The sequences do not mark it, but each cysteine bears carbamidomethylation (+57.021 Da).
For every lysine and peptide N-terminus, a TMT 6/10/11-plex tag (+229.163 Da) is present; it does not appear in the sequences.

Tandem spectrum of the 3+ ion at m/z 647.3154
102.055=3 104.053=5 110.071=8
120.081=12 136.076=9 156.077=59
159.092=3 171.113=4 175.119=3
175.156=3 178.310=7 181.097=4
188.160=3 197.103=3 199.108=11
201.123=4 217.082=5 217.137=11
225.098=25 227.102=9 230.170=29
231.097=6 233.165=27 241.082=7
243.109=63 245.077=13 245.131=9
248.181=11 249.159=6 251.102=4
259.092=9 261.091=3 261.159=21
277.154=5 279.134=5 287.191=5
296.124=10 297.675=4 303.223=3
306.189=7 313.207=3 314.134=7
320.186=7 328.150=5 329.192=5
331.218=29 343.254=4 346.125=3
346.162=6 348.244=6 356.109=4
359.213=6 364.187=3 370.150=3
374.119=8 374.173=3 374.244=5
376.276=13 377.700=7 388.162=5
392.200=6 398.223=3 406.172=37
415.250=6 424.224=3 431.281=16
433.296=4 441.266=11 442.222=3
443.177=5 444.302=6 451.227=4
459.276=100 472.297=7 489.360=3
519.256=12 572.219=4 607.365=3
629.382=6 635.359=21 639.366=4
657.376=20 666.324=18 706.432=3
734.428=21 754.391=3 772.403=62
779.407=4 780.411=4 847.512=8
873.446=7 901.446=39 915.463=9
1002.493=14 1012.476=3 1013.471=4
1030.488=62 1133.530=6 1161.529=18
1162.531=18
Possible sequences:
1. TQPTDEEMLFIYSH - 99%
Mods: only the fixed ones
Formula: C84[13C]4H131N18[15N]O28S
Bonds covered: 12 of 13
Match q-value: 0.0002
Protein match: Acyl-CoA-binding protein (Dbi, P31786)
Taxon: Mus musculus
Neutral mass: 1938.924 Da
Cleavage: one end was not made by the enzyme
Residues the ladder does not order: P3-T4
Fragment matches: b2 at 459.276 | y2 at 243.109 | b7 at 1030.488 | b5 at 772.403 | y1 at 156.077 | b6 at 901.446 | y3 at 406.172 | b1 at 331.218 | tag ion at 230.170 | int(LF-28) at 233.165 | y2-18 at 225.098 | int(LF) at 261.159 | b4 at 657.376 | b8 M+1 at 1162.531 | b8 at 1161.529 | y5 at 666.324 | a2 at 431.281 | a7 at 1002.493 | int(DE) at 245.077 | Imm-F at 120.081 | y4 at 519.256 | int(ML-28) at 217.137 | int(PT) at 199.108 | b2-18 at 441.266 | int(PTD-18) at 296.124 | int(EE) at 259.092 | int(ML) at 245.131 | Imm-Y at 136.076 | int(DEE) at 374.119 | Imm-H at 110.071 | int(PTD) at 314.134 | int(EE-18) at 241.082 | a6 at 873.446 | int(EE-28) at 231.097 | a8 at 1133.530 | int(IY-28) at 249.159 | a4 at 629.382 | int(MLF) at 392.200 | y3-18 at 388.162 | Imm-M at 104.053 | int(PTDE) at 443.177 | int(IY) at 277.154 | int(TD) at 217.082 | int(LFI) at 374.244 | int(DEE-18) at 356.109 | int(PTDEE) at 572.219 | int(PT-18) at 181.097 | y6 at 779.407 | b4-18 at 639.366 | int(YS) at 251.102 | int(PT-28) at 171.113 | b7-17 at 1013.471 | b7-18 at 1012.476 | Imm-E at 102.055 | b5-18 at 754.391 | int(EML) at 374.173 | int(FIY) at 424.224 | a1 at 303.223 | int(TDE) at 346.125 | int(EM) at 261.091 | int(IYS) at 364.187

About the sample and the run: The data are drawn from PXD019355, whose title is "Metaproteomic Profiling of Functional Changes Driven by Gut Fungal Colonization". The sample was prepared from Mus musculus. Gnotobiotic mice were colonized with a bacterial consortium, a fungal consortium, both, or kept germ-free to study how gut fungi change the host proteome. Jejunal tissue was analysed with TMT 6-plex labelling, with several samples mixed in each run. The sample: material: jejunal tissue. The protease used was trypsin. Run on Orbitrap Fusion Lumos, fragmented with HCD.